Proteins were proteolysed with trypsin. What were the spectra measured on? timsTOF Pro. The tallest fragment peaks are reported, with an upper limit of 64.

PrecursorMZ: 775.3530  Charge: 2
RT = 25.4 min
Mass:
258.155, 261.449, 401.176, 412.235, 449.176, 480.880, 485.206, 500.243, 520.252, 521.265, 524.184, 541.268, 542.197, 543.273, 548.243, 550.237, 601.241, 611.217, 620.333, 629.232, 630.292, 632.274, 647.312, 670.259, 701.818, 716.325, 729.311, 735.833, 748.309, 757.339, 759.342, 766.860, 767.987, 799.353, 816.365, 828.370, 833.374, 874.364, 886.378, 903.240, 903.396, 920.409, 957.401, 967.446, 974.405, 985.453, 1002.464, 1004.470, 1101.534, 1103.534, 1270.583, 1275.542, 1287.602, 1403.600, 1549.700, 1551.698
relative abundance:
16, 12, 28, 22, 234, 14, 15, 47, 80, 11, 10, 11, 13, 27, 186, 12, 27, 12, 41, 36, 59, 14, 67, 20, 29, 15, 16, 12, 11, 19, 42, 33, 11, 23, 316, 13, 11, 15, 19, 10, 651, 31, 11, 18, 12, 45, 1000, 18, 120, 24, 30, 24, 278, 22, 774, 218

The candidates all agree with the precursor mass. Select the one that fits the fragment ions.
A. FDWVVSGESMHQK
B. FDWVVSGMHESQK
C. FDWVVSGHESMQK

A.

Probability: 99%
Assigned peaks: 1002.46 -> y9, 1549.70 -> parent, 903.40 -> y8, 816.37 -> y7, 1287.60 -> y11, 449.18 -> b3, 548.24 -> b4, 1101.53 -> y10, 520.25 -> a4, 647.31 -> b5, 630.29 -> y5, 985.45 -> y9-NH3, 759.34 -> y6, 766.86 -> parent-NH3^2, 920.41 -> b8, 1270.58 -> y11-NH3, 701.82 -> y12^2, 543.27 -> y4, 1275.54 -> b11, 799.35 -> y7-NH3, 1403.60 -> b12, 412.24 -> y3, 886.38 -> y8-NH3